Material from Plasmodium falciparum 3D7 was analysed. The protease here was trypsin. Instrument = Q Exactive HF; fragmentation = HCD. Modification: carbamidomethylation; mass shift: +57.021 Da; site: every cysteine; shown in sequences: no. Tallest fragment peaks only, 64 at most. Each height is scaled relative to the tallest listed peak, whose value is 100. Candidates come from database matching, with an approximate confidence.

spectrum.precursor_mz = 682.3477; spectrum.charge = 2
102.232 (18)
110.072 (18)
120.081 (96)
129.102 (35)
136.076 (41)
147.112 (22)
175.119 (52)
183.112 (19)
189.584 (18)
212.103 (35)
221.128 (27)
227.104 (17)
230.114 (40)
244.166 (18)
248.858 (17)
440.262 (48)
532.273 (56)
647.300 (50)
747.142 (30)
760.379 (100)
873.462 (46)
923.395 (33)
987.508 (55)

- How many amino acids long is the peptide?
  The peptide is 12 residues long.

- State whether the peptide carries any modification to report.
  No, none to report.

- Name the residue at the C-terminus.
  Arginine [R].

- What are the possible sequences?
  * GATFNLLDEVER, probability 0.99

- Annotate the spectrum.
    120.081 imm(F)
  175.119 y1
  212.103 b3-18
  230.114 b3
  532.273 y4
  647.300 y5
  760.379 y6
  873.462 y7
  987.508 y8

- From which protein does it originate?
  T-complex protein 1 subunit theta (PF3D7_0214000, O96220), residues 376 to 387.